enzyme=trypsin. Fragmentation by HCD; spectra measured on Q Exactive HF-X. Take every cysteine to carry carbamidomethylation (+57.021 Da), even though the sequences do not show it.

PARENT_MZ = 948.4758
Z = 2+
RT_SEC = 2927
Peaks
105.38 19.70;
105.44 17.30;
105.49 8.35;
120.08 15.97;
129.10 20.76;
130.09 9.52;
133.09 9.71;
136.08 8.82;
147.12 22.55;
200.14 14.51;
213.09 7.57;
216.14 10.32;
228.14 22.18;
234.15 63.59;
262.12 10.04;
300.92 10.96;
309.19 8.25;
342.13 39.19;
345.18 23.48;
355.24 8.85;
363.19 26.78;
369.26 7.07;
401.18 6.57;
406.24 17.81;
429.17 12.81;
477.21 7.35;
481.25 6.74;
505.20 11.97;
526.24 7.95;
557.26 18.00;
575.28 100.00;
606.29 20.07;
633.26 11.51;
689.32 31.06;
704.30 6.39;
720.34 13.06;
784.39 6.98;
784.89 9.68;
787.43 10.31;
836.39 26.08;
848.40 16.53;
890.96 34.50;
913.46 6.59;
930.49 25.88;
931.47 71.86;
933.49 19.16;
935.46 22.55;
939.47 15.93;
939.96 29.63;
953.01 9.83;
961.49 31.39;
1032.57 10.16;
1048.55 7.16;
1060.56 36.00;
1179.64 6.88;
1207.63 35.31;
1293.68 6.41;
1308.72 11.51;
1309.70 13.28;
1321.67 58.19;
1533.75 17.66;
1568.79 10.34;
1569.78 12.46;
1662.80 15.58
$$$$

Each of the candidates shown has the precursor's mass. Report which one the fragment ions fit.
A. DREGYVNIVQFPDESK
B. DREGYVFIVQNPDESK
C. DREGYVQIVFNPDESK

C, i.e. DREGYVQIVFNPDESK. Matched b and y ions: 10 for A, 12 for B and 19 for C.

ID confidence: 99%
Matched peaks:
120.08	immonium F
129.10	y1-H2O+
130.09	y1-NH3+
136.08	immonium Y
147.12	y1+
200.14	VQ-CO internal
213.09	PD internal
216.14	y2-H2O+
228.14	VQ internal
234.15	y2+
262.12	FN internal
342.13	PDE internal
345.18	y3-H2O+
363.19	y3+
401.18	b3+
429.17	PDES internal
481.25	b8++
557.26	y5-H2O+
575.28	y5+
689.32	y6+
720.34	b6+
836.39	y7+
848.40	b7+
890.96	y15++
933.49	a8+
935.46	y8+
939.47	precursor-H2O++
939.96	precursor-NH3++
961.49	b8+
1032.57	a9+
1048.55	y9+
1060.56	b9+
1179.64	a10+
1207.63	b10+
1293.68	a11+
1321.67	b11+
1533.75	b13+
1662.80	b14+